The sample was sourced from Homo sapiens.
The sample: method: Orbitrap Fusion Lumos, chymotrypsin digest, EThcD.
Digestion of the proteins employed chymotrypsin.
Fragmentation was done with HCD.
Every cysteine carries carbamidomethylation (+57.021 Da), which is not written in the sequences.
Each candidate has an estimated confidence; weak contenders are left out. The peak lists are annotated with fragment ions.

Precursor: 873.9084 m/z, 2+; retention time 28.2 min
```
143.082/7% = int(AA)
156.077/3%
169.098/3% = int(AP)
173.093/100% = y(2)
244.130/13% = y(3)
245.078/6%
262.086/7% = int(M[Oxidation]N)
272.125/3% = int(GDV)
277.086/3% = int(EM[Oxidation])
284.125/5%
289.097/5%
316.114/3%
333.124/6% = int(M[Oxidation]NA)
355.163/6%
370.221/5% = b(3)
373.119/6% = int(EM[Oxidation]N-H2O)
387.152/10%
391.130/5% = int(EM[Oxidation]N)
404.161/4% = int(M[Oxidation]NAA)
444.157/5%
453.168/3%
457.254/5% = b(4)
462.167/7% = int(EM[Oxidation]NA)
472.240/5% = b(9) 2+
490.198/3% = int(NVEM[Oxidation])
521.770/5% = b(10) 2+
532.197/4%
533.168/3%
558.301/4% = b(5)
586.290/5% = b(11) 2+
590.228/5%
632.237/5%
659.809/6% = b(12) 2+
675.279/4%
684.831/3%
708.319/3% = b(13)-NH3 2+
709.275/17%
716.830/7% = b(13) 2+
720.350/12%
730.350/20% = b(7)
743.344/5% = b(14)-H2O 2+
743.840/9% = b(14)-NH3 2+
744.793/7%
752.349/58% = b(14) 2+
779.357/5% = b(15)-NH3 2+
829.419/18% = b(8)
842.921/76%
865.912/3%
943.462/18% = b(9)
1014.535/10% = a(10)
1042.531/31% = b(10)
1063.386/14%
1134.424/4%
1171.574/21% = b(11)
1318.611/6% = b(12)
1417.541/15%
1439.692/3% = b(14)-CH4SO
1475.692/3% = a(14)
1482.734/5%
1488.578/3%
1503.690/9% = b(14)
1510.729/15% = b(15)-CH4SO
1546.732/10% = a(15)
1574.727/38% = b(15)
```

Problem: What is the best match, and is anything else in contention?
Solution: RNVSTGDVNVEM[Oxidation]NAAPG
Estimated confidence: 0.99
Alternatives: none close

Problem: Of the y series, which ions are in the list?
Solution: y2 and y3.

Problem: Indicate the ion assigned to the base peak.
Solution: The annotation at m/z 173.093 is y(2), which stands for the last 2 residues (PG), charge 1+.

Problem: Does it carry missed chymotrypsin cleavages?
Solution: None.